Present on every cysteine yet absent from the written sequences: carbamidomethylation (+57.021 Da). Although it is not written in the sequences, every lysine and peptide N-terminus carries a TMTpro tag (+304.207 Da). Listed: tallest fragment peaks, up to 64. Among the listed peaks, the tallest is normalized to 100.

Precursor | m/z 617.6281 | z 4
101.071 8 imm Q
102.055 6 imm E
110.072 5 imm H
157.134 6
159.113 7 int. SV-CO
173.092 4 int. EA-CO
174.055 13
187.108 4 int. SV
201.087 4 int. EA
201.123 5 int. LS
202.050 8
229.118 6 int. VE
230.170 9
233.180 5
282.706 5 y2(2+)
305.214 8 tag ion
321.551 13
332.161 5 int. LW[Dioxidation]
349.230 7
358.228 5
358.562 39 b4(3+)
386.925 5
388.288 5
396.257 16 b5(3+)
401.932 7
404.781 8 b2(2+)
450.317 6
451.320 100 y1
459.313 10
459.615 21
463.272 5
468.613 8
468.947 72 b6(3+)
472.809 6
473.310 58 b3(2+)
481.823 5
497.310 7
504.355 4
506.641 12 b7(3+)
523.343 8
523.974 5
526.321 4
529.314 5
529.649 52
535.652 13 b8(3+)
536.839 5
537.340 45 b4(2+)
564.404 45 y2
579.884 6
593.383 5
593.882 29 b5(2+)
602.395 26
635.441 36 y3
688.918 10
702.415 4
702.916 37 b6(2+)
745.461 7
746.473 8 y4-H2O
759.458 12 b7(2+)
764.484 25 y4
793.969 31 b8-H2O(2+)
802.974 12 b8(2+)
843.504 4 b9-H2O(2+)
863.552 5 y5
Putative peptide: KAHQLW[Dioxidation]LSVEALK
Conf.: 90%
PTMs: dioxidation on W6; Molecular formula: C95[13C]21H190N22[15N]6O29; Theoretical neutral mass: 2466.4780 Da; Error: +2.1 ppm; Share of listed intensity explained: 70%; Bond coverage: 11 of 12; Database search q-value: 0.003; Protein's organism: Homo sapiens; Measured neutral mass: 2466.483 Da; Residues whose order the peaks leave open: K1-A2

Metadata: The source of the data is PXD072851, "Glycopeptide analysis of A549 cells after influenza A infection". Experimental condition: organism: Homo sapiens; influenza A virus; strain: A549; material: cells; fraction: F14. The proteins were cleaved with trypsin. For these spectra the fragmentation method was HCD.